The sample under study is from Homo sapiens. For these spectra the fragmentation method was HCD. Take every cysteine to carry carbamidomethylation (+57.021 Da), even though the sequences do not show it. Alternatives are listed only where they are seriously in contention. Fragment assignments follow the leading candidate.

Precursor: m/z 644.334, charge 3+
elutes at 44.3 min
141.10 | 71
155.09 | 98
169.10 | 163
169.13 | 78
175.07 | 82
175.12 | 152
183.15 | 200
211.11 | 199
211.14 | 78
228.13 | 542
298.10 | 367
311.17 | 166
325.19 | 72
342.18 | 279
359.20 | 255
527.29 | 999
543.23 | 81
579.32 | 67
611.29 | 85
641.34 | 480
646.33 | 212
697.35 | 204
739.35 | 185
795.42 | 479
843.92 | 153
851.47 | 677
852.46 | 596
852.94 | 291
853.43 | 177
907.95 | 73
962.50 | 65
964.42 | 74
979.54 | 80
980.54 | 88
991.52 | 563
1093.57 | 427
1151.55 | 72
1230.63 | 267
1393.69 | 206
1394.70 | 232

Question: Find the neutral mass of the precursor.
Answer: The calculation (m/z − 1.00728) × 3 returns 1929.980 Da.

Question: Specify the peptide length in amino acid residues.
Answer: Residue count: 17.

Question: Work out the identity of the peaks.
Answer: y5 = 527.29, y8 = 851.47, b2 = 228.13, y6 = 641.34, y14 2+ = 795.42, y10 = 1093.57, b3 = 342.18, y11 = 1230.63, y3 = 359.20, y12 iso1 = 1394.70, y12 = 1393.69, y12 2+ = 697.35, internal PL-CO = 183.15, b2-NH3 = 211.11, internal PVYHNQ = 739.35, internal NPV = 311.17, internal PA = 169.10, y15-NH3 2+ = 843.92, y1 = 175.12, y9 iso1 = 980.54, internal PVYHN = 611.29, internal YHNQ = 543.23, y9 = 979.54, internal PL = 211.14, y16-NH3 2+ = 907.95, internal PLN = 325.19, internal PA-CO = 141.10, y9-NH3 = 962.50

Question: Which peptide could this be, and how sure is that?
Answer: VQNPVYHNQPLNPAPSR, near certain

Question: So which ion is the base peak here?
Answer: The peak at m/z 527.29 is y5: the last 5 residues (PAPSR), charge 1+.

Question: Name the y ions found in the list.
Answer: y1, y3, y5, y6, y8, y9, y10, y11, y12 and y14.

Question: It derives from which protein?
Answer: Epidermal growth factor receptor (EGFR, P00533), residues 1105 to 1121.